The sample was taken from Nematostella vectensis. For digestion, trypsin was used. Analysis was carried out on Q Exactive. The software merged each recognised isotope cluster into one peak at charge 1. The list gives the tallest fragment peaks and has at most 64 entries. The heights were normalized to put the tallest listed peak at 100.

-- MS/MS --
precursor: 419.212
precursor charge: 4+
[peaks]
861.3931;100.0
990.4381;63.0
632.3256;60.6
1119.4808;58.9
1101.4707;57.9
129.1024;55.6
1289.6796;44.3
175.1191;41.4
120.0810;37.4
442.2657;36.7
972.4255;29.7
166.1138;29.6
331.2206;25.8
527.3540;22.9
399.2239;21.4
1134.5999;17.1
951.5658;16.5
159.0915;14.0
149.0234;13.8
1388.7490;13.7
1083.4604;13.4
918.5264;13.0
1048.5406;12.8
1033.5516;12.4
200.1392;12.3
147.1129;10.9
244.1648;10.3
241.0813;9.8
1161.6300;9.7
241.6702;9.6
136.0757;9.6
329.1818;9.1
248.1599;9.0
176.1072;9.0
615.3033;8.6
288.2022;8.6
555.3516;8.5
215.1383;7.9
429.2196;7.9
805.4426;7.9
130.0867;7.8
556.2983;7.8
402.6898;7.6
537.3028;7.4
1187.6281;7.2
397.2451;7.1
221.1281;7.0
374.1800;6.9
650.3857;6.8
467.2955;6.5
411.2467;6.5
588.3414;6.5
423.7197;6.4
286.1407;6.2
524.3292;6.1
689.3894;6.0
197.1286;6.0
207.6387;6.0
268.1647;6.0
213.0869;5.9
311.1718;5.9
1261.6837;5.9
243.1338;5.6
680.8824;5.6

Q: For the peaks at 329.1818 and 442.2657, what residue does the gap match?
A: Measured gap 113.0839 versus residue mass 113.0841: a match to leucine or isoleucine (L/I).

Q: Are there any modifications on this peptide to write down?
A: None.

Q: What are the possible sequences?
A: {"AKELIEEGGDWDRR": "secure"}

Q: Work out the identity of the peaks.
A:
159.0915 → W immonium
166.1138 → y2^2
175.1191 → y1
200.1392 → b2
215.1383 → internal-EL-28
243.1338 → internal-EL
311.1718 → b3-18
329.1818 → b3
331.2206 → y2
374.1800 → y5^2
402.6898 → y6^2
429.2196 → y3-17
442.2657 → b4
527.3540 → a5
555.3516 → b5
615.3033 → y4-17
632.3256 → y4
861.3931 → y7
972.4255 → y8-18
990.4381 → y8
1101.4707 → y9-18
1119.4808 → y9

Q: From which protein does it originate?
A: 26S proteasome non-ATPase regulatory subunit 6 (NEMVEDRAFT_v1g195005, A7SZN8), residues 164 to 177.

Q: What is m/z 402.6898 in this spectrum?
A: The ion y6^2 gives the peak at m/z 402.6898; it corresponds to the last 6 residues (GDWDRR), charge 2+.

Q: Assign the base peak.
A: m/z 861.3931 represents y7, namely the last 7 residues (GGDWDRR), charge 1+.

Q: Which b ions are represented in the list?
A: b2, b3, b4 and b5.